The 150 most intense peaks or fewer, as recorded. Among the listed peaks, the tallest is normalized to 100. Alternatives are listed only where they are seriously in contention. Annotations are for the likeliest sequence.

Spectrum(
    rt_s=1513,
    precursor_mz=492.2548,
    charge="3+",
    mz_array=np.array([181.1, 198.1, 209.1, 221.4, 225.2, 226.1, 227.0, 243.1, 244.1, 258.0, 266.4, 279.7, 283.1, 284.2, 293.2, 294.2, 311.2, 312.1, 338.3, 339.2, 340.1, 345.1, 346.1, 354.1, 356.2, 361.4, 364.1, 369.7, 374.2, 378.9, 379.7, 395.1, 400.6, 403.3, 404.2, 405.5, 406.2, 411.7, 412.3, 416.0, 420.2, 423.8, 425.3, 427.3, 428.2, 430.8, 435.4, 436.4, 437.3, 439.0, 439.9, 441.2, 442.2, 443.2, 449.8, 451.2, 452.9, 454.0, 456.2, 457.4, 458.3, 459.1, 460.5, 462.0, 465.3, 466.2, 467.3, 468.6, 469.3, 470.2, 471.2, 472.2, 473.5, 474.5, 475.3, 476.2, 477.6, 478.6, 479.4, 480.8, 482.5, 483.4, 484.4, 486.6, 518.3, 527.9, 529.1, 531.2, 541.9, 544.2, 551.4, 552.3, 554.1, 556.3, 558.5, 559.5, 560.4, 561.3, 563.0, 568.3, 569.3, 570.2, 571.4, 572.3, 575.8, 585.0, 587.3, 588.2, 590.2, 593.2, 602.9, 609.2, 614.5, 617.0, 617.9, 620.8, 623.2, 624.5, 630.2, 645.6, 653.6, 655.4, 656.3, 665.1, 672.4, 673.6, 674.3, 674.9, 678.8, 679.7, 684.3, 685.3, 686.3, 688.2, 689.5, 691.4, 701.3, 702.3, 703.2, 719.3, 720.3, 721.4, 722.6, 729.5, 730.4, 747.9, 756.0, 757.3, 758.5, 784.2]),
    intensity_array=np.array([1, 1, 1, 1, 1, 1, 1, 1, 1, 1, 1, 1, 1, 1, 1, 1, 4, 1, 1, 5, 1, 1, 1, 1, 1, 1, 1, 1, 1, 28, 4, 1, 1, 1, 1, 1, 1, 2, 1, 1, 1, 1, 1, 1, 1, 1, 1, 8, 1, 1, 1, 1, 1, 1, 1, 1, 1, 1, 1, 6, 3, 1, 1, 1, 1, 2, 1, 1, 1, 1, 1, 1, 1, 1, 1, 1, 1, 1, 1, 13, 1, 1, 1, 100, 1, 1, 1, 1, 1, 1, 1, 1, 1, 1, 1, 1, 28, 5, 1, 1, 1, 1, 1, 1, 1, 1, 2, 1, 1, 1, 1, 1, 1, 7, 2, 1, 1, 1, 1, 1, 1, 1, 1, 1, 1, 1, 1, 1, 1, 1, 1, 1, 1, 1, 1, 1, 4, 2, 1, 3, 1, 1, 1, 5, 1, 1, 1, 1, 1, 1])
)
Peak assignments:
339.2 b3-NH3
378.9 y6++
411.7 y10+++
436.4 y7++
560.4 y9++
617.0 y10++
701.3 b6-H2O
702.3 b6-H2O isotope
719.3 b6
720.3 b6 isotope
Possible identities:
1. QNIFTDPQKPMR (prob. 99%)
PTMs: none
Molecular formula: C64H103N19O19S
Theoretical neutral mass: 1473.7398 Da
Intensity explained: 31%
Observed mass: 1473.743 Da
Residues whose order the peaks leave open: Q1-N2, F4-T5, P7-R12

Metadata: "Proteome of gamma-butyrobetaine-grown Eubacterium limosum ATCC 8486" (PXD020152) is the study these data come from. This one is from Eubacterium limosum. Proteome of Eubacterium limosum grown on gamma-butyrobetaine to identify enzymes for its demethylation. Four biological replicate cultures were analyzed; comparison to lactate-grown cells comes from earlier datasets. Conditions of this sample: strain: ATCC 8486; genome: CP019962.1; material: cells; treatment: gamma-butyrobetaine as growth substrate; dose: 50 mM; medium: defined anaerobic low salt medium. Proteolysis was carried out with trypsin. Instrument used: Orbitrap Fusion. Low-resolution MS/MS; allow 0.5 m/z on fragment masses.